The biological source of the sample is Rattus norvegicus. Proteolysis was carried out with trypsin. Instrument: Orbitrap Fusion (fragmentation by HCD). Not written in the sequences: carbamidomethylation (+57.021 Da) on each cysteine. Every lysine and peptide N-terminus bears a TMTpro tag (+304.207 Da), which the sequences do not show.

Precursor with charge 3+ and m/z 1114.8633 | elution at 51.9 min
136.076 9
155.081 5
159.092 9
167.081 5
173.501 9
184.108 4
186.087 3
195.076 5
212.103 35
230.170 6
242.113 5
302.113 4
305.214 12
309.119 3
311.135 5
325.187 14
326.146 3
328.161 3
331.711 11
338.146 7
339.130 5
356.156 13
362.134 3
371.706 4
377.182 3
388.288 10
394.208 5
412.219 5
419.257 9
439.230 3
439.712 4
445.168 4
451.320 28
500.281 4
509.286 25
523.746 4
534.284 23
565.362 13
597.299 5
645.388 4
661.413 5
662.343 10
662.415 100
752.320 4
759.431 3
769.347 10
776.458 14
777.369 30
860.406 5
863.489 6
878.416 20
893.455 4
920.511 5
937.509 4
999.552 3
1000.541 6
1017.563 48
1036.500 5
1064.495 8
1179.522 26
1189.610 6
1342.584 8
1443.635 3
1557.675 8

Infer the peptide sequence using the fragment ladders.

The precursor m/z of 1114.8633 at charge 3+ translates to a neutral mass of 3341.568 Da.

y series read C-terminus first; origin at water plus a proton (19.018):
y1 451.320: +432.302 = K(+304.21)
y2 565.362: +114.042 = N
y3 662.415: +97.053 = P
y4 776.458: +114.043 = N
y5 863.489: +87.031 = S
y6 920.511: +57.022 = G
y7 1017.563: +97.052 = P
y9 1189.610: +172.047 = possibly D + G (order not shown)
End of the y ladder to MH+: 2152.97 = a stretch that the mass alone does not identify

The b series goes from the N-terminus, and its starting value is a proton (1.007):
b1 419.257: +418.250 = N with the terminal +304.21
b2 534.284: +115.027 = D
b3 662.343: +128.059 = Q
b4 777.369: +115.026 = D
b5 878.416: +101.047 = T
b6 1064.495: +186.079 = W
b7 1179.522: +115.027 = D
b8 1342.584: +163.062 = Y
b9 1443.635: +101.051 = T
b10 1557.675: +114.040 = N

b 1557.675 plus y 1189.610 differs from the neutral mass plus two protons by 596.30 = a stretch that the mass alone does not identify

That gives NDQDTWDYTN(596.30 Da)(172.047 Da)PGSNPNK; these steps do not settle the rest.

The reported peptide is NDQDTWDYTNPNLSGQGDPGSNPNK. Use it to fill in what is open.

Gap 596.30 -> PNLSGQ (596.292)
Gap 172.047 -> GD (172.048)
The peptide's calculated mass is 3341.568 Da.

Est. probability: 0.99
Peak identities: immonium Y = 136.08, internal PG = 155.08, immonium W = 159.09, internal NP-CO = 184.11, internal GQ = 186.09, internal NP = 212.10, internal PGS = 242.11, internal WD = 302.11, whole tag = 305.21, internal PNL = 325.19, internal NPN = 326.15, y3++ = 331.71, internal PGSN = 356.16, internal PNLS = 412.22, b1 = 419.26, internal NPNL = 439.23, y1 = 451.32, y7-H2O++ = 500.28, y7++ = 509.29, b2 = 534.28, y2 = 565.36, internal PNLSGQ = 597.30, y3-NH3 = 645.39, b3 = 662.34, y3 = 662.42, y4-NH3 = 759.43, y4 = 776.46, b4 = 777.37, b5-H2O = 860.41, y5 = 863.49, b5 = 878.42, y15++ = 893.46, y6 = 920.51, y7-H2O = 999.55, y7-NH3 = 1000.54, y7 = 1017.56, a6 = 1036.50, b6 = 1064.50, b7 = 1179.52, y9 = 1189.61, b8 = 1342.58, b9 = 1443.64, b10 = 1557.68